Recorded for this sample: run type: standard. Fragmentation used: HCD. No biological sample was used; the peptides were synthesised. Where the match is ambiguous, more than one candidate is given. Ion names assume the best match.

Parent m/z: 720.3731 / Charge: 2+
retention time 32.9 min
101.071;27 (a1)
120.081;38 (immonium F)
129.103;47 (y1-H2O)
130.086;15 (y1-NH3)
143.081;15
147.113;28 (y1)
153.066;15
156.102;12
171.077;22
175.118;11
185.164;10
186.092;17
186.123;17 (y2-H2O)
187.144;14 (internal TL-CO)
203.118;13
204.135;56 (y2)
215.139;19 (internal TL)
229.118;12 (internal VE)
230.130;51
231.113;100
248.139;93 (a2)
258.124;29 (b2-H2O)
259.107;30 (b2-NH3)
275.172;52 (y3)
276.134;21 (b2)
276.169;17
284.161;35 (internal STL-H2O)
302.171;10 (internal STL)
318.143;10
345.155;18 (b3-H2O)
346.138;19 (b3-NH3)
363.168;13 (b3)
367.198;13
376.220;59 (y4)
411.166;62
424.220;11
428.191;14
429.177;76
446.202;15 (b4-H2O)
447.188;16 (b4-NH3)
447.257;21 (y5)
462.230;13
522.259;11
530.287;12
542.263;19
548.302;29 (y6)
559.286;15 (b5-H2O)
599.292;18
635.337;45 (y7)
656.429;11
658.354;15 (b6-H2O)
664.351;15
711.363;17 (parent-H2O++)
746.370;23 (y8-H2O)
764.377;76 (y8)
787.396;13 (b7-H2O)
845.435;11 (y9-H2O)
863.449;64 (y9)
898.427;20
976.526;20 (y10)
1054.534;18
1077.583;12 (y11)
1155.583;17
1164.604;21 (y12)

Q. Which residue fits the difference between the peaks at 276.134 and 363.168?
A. The interval measures 87.034 and matches serine (S), residue mass 87.032.

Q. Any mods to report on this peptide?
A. No, none to report.

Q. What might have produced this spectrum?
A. QFSTLVESTATAGK (firm, 99%)